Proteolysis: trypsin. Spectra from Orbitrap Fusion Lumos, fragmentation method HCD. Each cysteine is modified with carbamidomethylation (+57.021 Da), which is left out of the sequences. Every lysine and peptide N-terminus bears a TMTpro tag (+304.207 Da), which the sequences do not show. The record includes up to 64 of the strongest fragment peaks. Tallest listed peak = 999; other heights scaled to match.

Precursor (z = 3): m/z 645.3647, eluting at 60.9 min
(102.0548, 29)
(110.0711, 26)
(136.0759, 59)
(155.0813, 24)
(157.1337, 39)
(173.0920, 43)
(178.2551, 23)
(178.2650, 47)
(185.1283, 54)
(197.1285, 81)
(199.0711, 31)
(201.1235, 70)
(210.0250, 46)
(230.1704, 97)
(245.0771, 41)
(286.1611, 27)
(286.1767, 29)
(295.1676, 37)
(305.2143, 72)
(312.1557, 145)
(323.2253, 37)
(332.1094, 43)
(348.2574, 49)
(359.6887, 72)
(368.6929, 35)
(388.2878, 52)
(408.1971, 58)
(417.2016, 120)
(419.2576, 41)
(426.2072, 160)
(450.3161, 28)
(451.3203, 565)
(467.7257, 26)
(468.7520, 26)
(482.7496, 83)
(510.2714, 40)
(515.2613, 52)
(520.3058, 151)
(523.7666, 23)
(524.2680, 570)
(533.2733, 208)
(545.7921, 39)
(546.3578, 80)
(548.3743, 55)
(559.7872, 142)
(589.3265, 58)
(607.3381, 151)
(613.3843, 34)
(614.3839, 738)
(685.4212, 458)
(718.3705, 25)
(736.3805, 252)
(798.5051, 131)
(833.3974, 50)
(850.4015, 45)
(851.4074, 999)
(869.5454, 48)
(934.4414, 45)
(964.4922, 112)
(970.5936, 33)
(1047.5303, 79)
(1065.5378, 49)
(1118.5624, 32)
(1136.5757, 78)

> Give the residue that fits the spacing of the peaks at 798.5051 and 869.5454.
The step is 71.0403; alanine (A) has residue mass 71.0371 and matches it.

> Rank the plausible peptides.
GGTSEDITALAYK
Est. probability: 0.99

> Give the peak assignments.
451.3203 -> y1; 614.3839 -> y2; 685.4212 -> y3; 798.5051 -> y4; 869.5454 -> y5; 970.5936 -> y6; 419.2576 -> b2; 520.3058 -> b3; 607.3381 -> b4; 736.3805 -> b5; 851.4074 -> b6; 964.4922 -> b7; 1065.5378 -> b8; 1136.5757 -> b9; 589.3265 -> b4-H2O; 718.3705 -> b5-H2O; 833.3974 -> b6-H2O; 1047.5303 -> b8-H2O; 1118.5624 -> b9-H2O; 155.0813 -> internal TA-H2O; 157.1337 -> internal AL-CO; 173.0920 -> internal TA; 185.1283 -> internal AL; 245.0771 -> internal ED; 286.1767 -> internal ITA; 332.1094 -> internal SED; 102.0548 -> immonium E; 136.0759 -> immonium Y; 305.2143 -> cleaved tag

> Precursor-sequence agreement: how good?
With a calculated m/z of 645.3624, the error comes to +3.6 ppm.